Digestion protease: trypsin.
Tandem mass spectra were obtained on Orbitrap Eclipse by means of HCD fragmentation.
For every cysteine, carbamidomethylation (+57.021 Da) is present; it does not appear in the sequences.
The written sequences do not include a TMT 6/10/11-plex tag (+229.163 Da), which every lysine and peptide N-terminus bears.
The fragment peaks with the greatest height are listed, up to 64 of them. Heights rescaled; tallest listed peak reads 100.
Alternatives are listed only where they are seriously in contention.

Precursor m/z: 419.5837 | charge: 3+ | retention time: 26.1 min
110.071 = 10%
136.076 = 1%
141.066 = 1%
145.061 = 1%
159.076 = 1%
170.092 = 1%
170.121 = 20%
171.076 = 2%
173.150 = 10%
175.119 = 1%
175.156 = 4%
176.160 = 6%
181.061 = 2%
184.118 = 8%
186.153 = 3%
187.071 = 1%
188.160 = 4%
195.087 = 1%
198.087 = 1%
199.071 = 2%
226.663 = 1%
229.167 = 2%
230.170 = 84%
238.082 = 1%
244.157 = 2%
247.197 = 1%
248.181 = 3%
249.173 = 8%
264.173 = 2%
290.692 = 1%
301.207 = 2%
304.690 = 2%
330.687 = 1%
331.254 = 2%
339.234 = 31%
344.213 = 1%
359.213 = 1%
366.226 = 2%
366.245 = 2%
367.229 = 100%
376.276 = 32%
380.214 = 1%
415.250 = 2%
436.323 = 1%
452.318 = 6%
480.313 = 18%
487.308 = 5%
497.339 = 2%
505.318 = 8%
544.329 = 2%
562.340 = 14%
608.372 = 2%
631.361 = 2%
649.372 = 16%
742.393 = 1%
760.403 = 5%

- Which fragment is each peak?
  y1 +K = 376.276, y2 +E = 505.318, y3 +G = 562.340, y4 +S = 649.372, b1 +H = 367.229, b1 2+ = 184.118, b2 +L = 480.313, b3 +Q = 608.372, b3 2+ = 304.690, y2-H2O = 487.308, y2-H2O 2+ = 244.157, y3-H2O = 544.329, y4-H2O = 631.361, y5-NH3 = 760.403, y5-H2O 2+ = 380.214, a1 = 339.234, a2 = 452.318, internal-SG = 145.061, internal-GE-CO = 159.076, internal-GE = 187.071, imm H = 110.071, cleaved tag = 230.170

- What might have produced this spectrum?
  HLQSGEK
Confidence: high, 99%
Runners-up: none close

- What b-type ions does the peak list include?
  b1, b2 and b3.